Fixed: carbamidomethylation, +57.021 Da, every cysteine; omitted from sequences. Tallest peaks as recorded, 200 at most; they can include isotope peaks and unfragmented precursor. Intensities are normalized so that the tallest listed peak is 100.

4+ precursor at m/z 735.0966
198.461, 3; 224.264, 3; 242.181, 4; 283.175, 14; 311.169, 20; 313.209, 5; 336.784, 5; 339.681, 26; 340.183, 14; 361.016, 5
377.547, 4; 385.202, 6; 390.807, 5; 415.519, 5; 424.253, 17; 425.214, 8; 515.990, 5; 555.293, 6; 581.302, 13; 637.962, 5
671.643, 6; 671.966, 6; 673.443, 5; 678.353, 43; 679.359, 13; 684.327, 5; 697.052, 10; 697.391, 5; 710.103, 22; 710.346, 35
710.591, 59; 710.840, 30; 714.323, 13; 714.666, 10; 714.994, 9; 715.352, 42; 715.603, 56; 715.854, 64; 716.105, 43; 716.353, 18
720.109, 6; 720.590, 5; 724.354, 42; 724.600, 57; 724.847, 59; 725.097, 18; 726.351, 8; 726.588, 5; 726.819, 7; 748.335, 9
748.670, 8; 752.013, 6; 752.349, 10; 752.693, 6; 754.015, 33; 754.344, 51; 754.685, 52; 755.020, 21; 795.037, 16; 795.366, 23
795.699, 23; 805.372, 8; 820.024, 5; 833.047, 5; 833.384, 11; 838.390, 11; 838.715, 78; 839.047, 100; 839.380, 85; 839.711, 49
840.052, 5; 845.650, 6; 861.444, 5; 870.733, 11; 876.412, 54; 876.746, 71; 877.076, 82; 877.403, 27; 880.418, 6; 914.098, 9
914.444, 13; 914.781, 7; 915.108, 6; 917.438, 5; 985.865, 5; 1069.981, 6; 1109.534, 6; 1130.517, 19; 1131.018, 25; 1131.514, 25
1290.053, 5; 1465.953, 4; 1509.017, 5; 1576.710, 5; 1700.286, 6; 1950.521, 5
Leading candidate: (carb)-GPILMELQTYRYHGHSMSDPGVSYR
Probability correct: 0.90
Formula: C128H193N37O39S2
Calculated monoisotopic mass: 2936.3698 Da
Precursor mass error: -4.2 ppm
Bonds covered: 13 of 24
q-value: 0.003
Protein's organism: Mus musculus
Labelled peaks: 839.05: y21 3+ M+1, 839.38: y21 3+ M+2, 877.08: y22 3+ M+2, 838.72: y21 3+, 876.75: y22 3+ M+1, 876.41: y22 3+, 754.69: b19 3+ M+2, 754.34: b19 3+ M+1, 839.71: y21 3+ M+3, 678.35: y6, 754.02: b19 3+, 877.40: y22 3+ M+3, 339.68: y6 2+, 1131.51: b19 2+ M+2, 1131.02: b19 2+ M+1, 795.70: y20 3+ M+2, 795.37: y20 3+ M+1, 755.02: b19 3+ M+3, 311.17: b3, 1130.52: b19 2+, 424.25: b4, 795.04: y20 3+, 283.18: a3, 340.18: y6 2+ M+1, 679.36: y6 M+1, 581.30: y5, 714.32: y18 3+, 838.39: b22 3+, 752.35: y19 3+ M+1, 914.10: y23 3+, 425.21: y3, 805.37: b21 3+, 752.01: y19 3+, 555.29: b5, 880.42: y8, 671.64: y17 3+, 684.33: b6, 637.96: y16 3+, 697.39: int(PILMEL)

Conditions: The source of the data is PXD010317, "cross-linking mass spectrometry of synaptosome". This one is from Mus musculus. Sample details: run type: fraction series; strain: C57BL/6; material: hippocampus; extract: synaptosome fraction; treatment: DSSO cross-linking; fraction: SCX fraction 19. Cleaved with trypsin. Note that the data were acquired on LTQ Orbitrap Elite with CID fragmentation.